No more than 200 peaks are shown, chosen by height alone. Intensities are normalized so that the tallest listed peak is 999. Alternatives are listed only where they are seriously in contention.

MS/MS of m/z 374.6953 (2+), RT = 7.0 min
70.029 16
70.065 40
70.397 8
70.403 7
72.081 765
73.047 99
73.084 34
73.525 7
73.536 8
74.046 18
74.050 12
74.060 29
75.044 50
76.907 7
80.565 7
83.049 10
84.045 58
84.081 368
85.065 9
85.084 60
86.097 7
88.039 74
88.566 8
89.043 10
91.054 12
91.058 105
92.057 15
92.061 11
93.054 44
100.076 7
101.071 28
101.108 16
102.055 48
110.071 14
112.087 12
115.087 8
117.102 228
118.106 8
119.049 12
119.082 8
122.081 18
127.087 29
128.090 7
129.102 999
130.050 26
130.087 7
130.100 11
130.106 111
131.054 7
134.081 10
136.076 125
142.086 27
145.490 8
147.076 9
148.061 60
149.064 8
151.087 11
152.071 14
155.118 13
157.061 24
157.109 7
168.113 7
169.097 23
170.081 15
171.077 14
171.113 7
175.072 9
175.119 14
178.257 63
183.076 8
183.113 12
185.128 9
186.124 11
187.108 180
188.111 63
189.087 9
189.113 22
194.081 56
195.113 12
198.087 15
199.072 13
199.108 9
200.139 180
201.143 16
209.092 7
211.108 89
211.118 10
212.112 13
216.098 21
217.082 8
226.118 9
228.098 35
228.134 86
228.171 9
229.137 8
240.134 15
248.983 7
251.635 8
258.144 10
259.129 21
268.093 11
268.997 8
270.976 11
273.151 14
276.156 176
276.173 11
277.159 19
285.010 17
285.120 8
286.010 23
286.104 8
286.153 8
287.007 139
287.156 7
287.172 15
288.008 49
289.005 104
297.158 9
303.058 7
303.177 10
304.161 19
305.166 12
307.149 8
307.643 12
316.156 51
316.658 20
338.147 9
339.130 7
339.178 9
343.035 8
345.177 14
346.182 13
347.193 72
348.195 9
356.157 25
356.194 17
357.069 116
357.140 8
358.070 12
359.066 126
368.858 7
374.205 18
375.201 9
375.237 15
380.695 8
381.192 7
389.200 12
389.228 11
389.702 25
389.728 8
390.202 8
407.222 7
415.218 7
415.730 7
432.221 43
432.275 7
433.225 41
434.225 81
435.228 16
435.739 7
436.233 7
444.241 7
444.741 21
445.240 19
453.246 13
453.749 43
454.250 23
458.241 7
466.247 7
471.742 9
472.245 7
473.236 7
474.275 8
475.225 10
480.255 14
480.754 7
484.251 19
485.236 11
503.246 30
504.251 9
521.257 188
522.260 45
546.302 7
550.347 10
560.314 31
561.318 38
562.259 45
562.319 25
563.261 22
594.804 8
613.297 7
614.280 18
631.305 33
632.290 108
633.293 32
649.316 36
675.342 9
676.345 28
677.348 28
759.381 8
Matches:
1. VQSSAKE (very strong)
Elemental formula: C30H53N9O13
Matched intensity: 39%
Backbone bonds with an ion: 6 of 6
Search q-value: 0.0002
Organism: Homo sapiens
Precursor neutral mass: 747.376 Da
Peak annotations: V immonium (72.081), K-NH3 immonium (84.081), y5 (521.257), a2 (200.139), y2 (276.156), y6-NH3 (632.290), b2-NH3 (211.108), b2 (228.134), y4 (434.225), y3 (347.193), y1 (148.061), K-NH3 immonium 13C (85.084), E-H2O immonium (84.045), y6-H2O^2 (316.156), E immonium (102.055), y5 13C (522.260), y6 (649.316), V immonium 13C (73.084), y6-H2O (631.305), y6-NH3 13C (633.293), y5-H2O (503.246), Q immonium (101.071), y1-H2O (130.050), y2-NH3 (259.129), y6-H2O^2 13C (316.658), a5 (445.240), y2 13C (277.159), SSAK internal (374.205), y4 13C (435.228), K immonium (101.108), a2 13C (201.143), a3 (287.172), b2-NH3 13C (212.112), y2-H2O (258.144), y5-H2O 13C (504.251), b3-H2O (297.158), y3 13C (348.195), b2 13C (229.137), y1 13C (149.064), y4 13C2 (436.233), b5 (473.236)

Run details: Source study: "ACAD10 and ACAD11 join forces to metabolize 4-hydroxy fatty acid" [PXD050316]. The sample under study is from Homo sapiens. Recorded for this sample: material: cell lysate affinity pull-down; extract: anti-HA pull-down. Peptides were generated by digestion with Glu-C. Measured on Orbitrap Fusion Lumos (HCD).